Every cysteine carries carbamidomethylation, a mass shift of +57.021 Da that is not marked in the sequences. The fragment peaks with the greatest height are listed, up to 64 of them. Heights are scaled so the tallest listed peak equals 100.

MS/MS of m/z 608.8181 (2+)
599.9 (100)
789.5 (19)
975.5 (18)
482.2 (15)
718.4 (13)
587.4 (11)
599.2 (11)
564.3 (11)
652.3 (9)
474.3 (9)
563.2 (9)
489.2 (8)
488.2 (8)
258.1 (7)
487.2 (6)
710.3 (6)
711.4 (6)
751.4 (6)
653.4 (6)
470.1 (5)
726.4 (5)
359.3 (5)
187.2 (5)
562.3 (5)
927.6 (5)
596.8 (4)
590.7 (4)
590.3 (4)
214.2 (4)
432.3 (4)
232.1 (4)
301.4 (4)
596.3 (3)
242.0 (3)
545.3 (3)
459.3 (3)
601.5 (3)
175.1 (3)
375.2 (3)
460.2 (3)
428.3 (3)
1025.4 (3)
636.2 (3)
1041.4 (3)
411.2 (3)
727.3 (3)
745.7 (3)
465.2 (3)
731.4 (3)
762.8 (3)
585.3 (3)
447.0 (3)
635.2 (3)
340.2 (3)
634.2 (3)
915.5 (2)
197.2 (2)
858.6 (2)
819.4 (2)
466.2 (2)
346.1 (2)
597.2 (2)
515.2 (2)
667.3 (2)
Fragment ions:
* 359.3 = y3
* 474.3 = y4
* 587.4 = y5
* 718.4 = y6
* 789.5 = y7
* 975.5 = y9
* 428.3 = b4
* 411.2 = b4-17
* 482.2 = b5-17
* 726.4 = b7-17
* 1025.4 = b10-17
* 214.2 = a2
* 599.9 = parent-18(2+)
* 727.3 = b7-17+i
Match: QIGEAMLDAIR [99%]
Mods: none | Chemical formula: C51H89N15O17S | Precursor error: -5.3 ppm | Explained intensity: 50% | Bonds covered: 6 of 10 | Protein's organism: Prymnesium parvum | Neutral mass: 1215.622 Da

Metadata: The sample was taken from Prymnesium parvum. The sample: strain: 12B1; material: lyophilized cell pellet; extract: tryptic peptides (urea/SDS lysate). The protease here was trypsin. How were the spectra acquired? On Orbitrap Fusion, using CID. Fragment m/z values are accurate only to about 0.5.